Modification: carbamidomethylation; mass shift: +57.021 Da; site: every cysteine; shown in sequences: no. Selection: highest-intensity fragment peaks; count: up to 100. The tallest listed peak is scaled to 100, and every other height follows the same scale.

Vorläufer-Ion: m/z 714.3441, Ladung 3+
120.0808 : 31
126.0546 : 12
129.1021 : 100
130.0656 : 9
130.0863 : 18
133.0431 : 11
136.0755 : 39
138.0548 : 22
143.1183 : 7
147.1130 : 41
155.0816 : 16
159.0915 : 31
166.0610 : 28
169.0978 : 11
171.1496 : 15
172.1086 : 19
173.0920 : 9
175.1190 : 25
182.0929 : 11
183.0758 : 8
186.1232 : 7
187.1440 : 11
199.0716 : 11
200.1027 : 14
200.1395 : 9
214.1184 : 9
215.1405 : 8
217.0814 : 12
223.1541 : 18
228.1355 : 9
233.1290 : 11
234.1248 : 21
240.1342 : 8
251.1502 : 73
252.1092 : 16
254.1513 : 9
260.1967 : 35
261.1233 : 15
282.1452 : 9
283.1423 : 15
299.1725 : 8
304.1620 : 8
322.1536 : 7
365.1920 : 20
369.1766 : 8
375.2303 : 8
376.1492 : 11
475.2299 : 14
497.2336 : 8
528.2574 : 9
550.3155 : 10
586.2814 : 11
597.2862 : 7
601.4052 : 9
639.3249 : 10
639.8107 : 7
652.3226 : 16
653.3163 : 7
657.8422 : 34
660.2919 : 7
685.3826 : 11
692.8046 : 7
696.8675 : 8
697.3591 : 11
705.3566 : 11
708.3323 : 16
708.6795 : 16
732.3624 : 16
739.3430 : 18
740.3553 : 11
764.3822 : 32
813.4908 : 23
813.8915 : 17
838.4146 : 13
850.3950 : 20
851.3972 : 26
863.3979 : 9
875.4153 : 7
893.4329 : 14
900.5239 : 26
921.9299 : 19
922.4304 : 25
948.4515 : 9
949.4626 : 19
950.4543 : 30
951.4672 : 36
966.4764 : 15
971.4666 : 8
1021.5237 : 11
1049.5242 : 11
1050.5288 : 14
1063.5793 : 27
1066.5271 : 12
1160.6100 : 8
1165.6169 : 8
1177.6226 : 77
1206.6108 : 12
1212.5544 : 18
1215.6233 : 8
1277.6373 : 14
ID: QAVSEYWANAKEPEYDLK (confidence 99%)
Modified residues: none; Formula: C97H141N23O32; Intensity explained: 34%; Bond coverage: 12 of 17; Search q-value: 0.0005; Protein match: Complement C3 (LOC127354389, A0A8C4HN87); Position in protein: 1255-1272; Residues the ladder does not order: Q1-A2, S4-E5, N9-A10, P13-Y15
Labelled peaks:
- y1-H2O, 129.1021
- y1-NH3, 130.0863
- imm. Y, 136.0755
- y1, 147.1130
- imm. W, 159.0915
- a2, 172.1086
- b2-H2O, 182.0929
- b2-NH3, 183.0758
- b2, 200.1027
- y2, 260.1967
- b3-NH3, 282.1452
- b3, 299.1725
- b4-NH3, 369.1766
- y3, 375.2303
- b5-H2O, 497.2336
- y11(2+), 639.3249
- b6-H2O, 660.2919
- parent-H2O(3+), 708.3323
- parent-NH3(3+), 708.6795
- y12(2+), 732.3624
- y6, 764.3822
- y13(2+), 813.8915
- y7-H2O, 875.4153
- y7, 893.4329
- y15(2+), 921.9299
- y15(2+) 13C, 922.4304
- y16(2+), 971.4666
- y8, 1021.5237
- y10, 1206.6108
- y11, 1277.6373

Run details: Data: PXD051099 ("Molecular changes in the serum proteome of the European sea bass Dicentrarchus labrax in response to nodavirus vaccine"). The sample analysed here came from Dicentrarchus labrax. Recorded for this sample: material: blood serum. The digestion used trypsin. Acquisition instrument: Orbitrap Exploris 480.